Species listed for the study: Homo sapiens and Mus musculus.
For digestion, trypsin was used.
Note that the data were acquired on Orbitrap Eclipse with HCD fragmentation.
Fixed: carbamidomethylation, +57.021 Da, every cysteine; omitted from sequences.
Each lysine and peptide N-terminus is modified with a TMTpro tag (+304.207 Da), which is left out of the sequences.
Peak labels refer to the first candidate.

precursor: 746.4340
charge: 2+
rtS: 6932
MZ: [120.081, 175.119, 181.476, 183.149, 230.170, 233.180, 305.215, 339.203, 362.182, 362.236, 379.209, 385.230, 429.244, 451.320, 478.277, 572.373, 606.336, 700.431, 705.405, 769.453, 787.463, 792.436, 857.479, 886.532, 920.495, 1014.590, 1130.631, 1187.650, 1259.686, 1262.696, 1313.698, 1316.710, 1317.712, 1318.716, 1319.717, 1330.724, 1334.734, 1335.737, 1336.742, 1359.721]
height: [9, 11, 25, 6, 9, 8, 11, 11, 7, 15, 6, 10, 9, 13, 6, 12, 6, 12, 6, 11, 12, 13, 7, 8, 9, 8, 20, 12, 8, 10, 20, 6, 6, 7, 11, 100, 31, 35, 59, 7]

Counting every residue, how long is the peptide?
A total of 11 residues.

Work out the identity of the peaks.
y1 at 175.119, y3 at 379.209, y4 at 478.277, y5 at 606.336, y6 at 705.405, y7 at 792.436, y8 at 920.495, y10 at 1130.631, b1 at 362.236, b3 at 572.373, b4 at 700.431, b5 at 787.463, b6 at 886.532, b7 at 1014.590, y3-NH3 at 362.182, b5-H2O at 769.453, internal PLQ at 339.203, imm F at 120.081, whole tag at 305.215

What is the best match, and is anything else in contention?
GPLQSVQVFGR
Estimated probability: 0.99